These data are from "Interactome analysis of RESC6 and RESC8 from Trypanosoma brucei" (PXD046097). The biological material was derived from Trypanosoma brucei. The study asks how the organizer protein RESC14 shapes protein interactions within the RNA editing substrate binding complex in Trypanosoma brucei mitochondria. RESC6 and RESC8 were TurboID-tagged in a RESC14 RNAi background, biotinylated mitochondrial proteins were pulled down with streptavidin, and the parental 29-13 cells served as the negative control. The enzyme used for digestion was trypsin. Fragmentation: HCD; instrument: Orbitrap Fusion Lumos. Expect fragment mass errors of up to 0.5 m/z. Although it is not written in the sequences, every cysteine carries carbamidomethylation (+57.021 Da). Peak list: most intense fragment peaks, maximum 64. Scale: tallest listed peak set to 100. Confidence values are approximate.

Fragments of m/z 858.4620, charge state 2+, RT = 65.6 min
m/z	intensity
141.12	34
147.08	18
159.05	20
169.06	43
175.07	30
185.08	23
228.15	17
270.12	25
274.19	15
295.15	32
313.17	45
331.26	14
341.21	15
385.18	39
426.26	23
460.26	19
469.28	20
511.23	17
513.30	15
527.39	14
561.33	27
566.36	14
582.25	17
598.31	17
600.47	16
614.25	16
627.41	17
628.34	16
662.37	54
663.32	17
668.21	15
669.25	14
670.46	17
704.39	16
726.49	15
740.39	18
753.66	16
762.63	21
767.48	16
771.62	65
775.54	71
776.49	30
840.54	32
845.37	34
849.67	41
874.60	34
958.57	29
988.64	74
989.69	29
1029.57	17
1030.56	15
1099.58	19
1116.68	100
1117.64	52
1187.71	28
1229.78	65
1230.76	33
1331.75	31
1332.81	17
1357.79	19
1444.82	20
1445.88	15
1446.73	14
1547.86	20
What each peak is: 274.19 (y2), 460.26 (y3), 561.33 (y4), 662.37 (y5), 775.54 (y6), 874.60 (y7), 988.64 (y8), 1116.68 (y9), 1229.78 (y10), 1357.79 (y11), 1444.82 (y12), 771.62 (y13++), 600.47 (b6), 1099.58 (y9-NH3), 670.46 (y11-H2O++), 762.63 (y13-H2O++), 341.21 (b4-H2O), 469.28 (b5-H2O), 147.08 (a2), 331.26 (a4), 175.07 (b2 or y1), 849.67 (prec-H2O++), 159.05 (imm W), 663.32 (y5 M+1), 776.49 (y6 M+1), 989.69 (y8 M+1), 1117.64 (y9 M+1), 1230.76 (y10 M+1), 1445.88 (y12 M+1)
ID: SSPSQLQNVITTWVR
How sure: 0.99
Modified residues: none; Elemental formula: C75H122N22O24; Calculated mass: 1714.9002 Da; Precursor mass error: +5.4 ppm; Intensity explained: 56%; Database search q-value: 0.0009; Source protein: Mitochondrial 3' processome subunit 2 (MPSS2, A0A120KVR5); Precursor neutral mass: 1714.909 Da; Stretches of unproven order: V14-R15